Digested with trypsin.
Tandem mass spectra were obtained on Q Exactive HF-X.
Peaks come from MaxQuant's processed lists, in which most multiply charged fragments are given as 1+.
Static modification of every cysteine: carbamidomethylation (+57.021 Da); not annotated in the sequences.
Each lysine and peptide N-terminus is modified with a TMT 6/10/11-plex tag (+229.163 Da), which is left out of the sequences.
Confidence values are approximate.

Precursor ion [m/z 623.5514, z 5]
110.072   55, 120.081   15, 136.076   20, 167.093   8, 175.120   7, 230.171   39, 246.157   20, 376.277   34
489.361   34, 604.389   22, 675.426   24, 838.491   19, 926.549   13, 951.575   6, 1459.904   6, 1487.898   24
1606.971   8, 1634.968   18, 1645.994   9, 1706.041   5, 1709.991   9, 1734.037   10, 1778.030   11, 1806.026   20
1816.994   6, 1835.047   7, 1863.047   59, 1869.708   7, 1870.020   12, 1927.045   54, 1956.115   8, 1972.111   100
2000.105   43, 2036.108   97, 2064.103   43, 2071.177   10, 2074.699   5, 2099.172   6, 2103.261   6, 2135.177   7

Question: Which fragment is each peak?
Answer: 2036.108: a_11, 1863.047: b_10-64, 110.072: H immonium, 1927.045: b_10, 2064.103: b_11, 2000.105: b_11-64, 230.171: cleaved tag, 376.277: y_1, 489.361: y_2, 675.426: y_4, 604.389: y_3, 136.076: Y immonium, 1806.026: b_9-64, 838.491: y_5, 120.081: F immonium, 1870.020: b_9, 1645.994: b_8-64, 1709.991: b_8, 951.575: y_6, 2099.172: b_12-64

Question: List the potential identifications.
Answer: M(+15.99)LKDKFNECGHVLYADIK (firm)

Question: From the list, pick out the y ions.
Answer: y1, y2, y3, y4, y5 and y6.